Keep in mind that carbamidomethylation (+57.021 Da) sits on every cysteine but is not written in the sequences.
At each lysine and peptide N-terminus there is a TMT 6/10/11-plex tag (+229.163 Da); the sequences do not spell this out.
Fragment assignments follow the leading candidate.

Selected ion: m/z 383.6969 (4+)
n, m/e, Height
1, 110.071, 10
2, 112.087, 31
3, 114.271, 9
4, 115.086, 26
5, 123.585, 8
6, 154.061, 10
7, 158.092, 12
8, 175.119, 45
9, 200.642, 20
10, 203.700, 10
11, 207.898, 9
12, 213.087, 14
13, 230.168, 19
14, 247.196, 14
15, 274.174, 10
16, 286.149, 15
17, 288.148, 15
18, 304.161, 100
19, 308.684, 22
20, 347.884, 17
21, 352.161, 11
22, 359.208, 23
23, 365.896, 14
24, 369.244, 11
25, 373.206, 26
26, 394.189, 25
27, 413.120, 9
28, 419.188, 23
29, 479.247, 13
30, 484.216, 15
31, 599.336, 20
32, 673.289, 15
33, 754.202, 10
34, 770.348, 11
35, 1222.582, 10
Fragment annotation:
y1	175.119
y2	304.161
y3	419.188
y4++	288.148
y6++	394.189
b3++	308.684
b4++	373.206
b6++	479.247
y1-NH3	158.092
y2-H2O	286.149
y5-NH3	673.289
y6-NH3	770.348
b3-NH3	599.336
int. PD	213.087
int. PDRD	484.216
imm(R-NH3)	112.087
Call: RTEEPDRDER
Assignment confidence: 0.99
Mods: only the fixed ones; Matched intensity: 62%; Bond coverage: 6 of 9; Taxon: Homo sapiens; Neutral mass: 1530.758 Da

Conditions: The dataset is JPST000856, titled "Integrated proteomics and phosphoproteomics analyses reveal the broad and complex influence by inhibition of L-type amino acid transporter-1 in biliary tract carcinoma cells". Organism: Homo sapiens. Sample conditions: strain: KKU-100; material: biliary tract cancer cells; extract: whole proteome. Proteins were subjected to digestion with trypsin. Analysis was carried out on Q Exactive.